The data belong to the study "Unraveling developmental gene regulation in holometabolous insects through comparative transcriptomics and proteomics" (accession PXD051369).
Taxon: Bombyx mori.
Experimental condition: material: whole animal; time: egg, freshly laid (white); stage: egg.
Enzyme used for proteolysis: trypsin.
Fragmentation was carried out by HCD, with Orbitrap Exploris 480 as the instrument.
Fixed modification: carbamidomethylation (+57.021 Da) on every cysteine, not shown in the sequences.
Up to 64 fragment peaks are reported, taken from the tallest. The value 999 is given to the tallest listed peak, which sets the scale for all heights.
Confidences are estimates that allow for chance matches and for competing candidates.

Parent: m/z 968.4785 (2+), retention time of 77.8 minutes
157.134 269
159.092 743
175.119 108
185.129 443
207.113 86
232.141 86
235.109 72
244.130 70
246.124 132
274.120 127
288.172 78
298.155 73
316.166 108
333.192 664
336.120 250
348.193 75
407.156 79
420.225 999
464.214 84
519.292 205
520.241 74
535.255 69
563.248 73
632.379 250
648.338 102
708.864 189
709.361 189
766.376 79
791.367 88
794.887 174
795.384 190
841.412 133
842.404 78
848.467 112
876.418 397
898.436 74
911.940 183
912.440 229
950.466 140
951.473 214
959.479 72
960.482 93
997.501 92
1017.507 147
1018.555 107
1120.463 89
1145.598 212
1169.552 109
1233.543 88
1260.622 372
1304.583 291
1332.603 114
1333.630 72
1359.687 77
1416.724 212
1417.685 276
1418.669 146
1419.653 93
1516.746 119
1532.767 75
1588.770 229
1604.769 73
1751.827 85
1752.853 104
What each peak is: -
Putative peptide: no peptide assigned
Observed mass: 1934.942 Da